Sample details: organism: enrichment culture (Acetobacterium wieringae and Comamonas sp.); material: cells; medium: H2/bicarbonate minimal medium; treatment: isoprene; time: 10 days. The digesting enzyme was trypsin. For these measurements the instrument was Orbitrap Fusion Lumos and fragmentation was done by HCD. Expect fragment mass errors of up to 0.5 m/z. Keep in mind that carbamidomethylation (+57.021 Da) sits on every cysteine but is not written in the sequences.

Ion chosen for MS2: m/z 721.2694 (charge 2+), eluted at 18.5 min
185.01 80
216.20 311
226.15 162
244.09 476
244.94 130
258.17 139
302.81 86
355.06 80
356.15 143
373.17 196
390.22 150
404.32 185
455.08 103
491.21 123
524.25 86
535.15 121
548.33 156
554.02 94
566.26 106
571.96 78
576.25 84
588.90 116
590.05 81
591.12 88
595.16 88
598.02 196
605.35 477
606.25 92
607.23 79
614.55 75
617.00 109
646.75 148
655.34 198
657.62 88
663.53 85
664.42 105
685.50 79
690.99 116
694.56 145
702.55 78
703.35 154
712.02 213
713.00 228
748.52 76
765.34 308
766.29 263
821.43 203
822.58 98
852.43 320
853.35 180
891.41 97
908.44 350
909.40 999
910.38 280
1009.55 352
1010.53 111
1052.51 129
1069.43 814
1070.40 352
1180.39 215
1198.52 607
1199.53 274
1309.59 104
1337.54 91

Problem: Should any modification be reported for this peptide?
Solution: No, nothing to report.

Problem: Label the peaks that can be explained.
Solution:
m/z 216.20: a2
m/z 226.15: b2-H2O
m/z 244.09: b2
m/z 258.17: y2-H2O
m/z 356.15: b3-NH3
m/z 373.17: b3
m/z 404.32: y4
m/z 491.21: y5
m/z 535.15: y11 2+
m/z 548.33: y6
m/z 605.35: y7
m/z 606.25: y7 iso1
m/z 664.42: y13 2+
m/z 748.52: y8-NH3
m/z 765.34: y8
m/z 852.43: y9
m/z 853.35: y9 iso1
m/z 891.41: y10-H2O
m/z 909.40: y10
m/z 910.38: y10 iso1
m/z 1069.43: y11
m/z 1070.40: y11 iso1
m/z 1198.52: y12
m/z 1199.53: y12 iso1

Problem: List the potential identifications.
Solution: NEECGSCGGSGAEK
Chance of being right: 0.99